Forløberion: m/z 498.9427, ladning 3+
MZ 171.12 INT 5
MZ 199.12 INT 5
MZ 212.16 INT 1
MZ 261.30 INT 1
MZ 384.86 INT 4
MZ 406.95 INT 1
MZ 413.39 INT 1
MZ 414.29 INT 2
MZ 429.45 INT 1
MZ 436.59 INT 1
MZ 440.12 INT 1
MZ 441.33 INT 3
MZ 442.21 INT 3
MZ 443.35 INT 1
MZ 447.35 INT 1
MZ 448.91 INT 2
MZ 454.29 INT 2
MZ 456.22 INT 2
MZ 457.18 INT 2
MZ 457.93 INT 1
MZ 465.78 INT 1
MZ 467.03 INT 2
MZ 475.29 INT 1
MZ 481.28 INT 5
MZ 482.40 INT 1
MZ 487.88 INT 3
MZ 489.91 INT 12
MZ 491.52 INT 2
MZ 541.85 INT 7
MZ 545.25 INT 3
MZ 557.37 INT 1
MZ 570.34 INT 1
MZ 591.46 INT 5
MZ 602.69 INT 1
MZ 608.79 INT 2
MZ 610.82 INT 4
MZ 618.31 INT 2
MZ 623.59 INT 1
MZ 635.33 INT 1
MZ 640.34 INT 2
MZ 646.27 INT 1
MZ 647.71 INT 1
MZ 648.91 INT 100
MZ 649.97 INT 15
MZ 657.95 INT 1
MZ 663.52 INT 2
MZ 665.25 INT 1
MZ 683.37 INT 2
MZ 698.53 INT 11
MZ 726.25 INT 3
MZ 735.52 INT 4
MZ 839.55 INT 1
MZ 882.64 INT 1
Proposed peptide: VVDVAQNLVC(cam)HLK [high]
Molecular formula: C65H111N19O19S
Matched intensity: 58%
Backbone bonds with an ion: 7 of 12
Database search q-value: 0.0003
Source protein: Interferon-induced GTP-binding protein Mx1 (MX1, Q9N0Y3)
Residues: 256-268
Species: Canis lupus
Measured neutral mass: 1493.806 Da
Ions assigned:
a2	171.12
b2	199.12
y7²⁺	442.21
y9²⁺	541.85
y10²⁺	591.46
b11²⁺	618.31
y11²⁺	648.91
y12²⁺	698.53
b7	726.25

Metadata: Sample: Canis lupus familiaris. Sample details: strain: MDCK; material: extracellular vesicles from conditioned medium; medium: MEM with 5% exosome-depleted FBS; extract: ultracentrifugation pellet, tryptic digest. Enzymatic digestion was performed using trypsin. Measured on LTQ Orbitrap Elite. MS2 resolution: low (0.5 m/z tolerance).